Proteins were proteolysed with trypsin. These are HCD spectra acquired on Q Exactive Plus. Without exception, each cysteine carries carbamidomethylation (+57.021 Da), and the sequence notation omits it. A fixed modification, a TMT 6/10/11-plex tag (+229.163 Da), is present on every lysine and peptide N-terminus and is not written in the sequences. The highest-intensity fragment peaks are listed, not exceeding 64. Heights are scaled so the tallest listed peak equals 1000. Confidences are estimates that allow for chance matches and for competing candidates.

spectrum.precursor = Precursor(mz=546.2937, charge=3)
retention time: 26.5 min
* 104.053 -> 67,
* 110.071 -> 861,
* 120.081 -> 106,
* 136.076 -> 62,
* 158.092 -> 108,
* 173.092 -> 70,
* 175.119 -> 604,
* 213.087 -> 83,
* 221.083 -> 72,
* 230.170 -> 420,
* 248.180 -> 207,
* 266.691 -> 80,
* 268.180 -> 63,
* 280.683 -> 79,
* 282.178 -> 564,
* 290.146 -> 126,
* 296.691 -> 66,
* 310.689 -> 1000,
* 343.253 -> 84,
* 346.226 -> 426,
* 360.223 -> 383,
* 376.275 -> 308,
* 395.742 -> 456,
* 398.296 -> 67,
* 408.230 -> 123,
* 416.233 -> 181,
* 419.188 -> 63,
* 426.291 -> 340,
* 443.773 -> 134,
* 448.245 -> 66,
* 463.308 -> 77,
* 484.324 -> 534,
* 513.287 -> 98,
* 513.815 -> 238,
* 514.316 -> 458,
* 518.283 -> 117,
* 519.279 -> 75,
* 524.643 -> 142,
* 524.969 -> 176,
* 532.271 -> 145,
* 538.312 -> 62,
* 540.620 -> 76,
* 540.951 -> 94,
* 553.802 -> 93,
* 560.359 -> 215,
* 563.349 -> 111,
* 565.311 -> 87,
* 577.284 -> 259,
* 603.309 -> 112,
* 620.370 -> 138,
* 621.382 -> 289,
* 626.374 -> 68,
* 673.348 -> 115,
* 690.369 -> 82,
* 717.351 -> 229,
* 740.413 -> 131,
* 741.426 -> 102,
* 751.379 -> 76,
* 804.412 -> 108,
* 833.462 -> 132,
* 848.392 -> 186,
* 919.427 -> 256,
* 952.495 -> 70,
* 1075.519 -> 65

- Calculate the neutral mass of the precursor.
  (m/z − 1.00728) × 3 = 1635.859 Da.

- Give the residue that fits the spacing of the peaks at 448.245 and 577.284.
  The gap is 129.039, which matches glutamate (E), residue mass 129.043.

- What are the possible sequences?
    AM[Oxidation]ELNPDHPLVR: 0.99

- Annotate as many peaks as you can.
  175.119: y(1)
484.324: y(4)
621.382: y(5)
833.462: y(7)
448.245: b(2)
577.284: b(3)
690.369: b(4)
804.412: b(5)
158.092: y(1)-NH3
408.230: y(7)-H2O²⁺
513.287: b(3)-CH4SO
626.374: b(4)-CH4SO
740.413: b(5)-CH4SO
952.495: b(7)-CH4SO
673.348: b(10)-H2O²⁺
540.620: p-NH3³⁺
104.053: immonium M
110.071: immonium H
230.170: tag ion
540.951: p-NH3³⁺+i

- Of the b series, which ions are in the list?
  b2, b3, b4 and b5.

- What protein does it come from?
  Chaperone protein HtpG (htpG, A0ABX6NKX9), residues 575 to 586.

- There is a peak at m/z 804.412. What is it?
  The signal at m/z 804.412 is annotated b(5): the first 5 residues (AMELN), charge 1+.

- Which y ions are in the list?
  y1, y4, y5 and y7.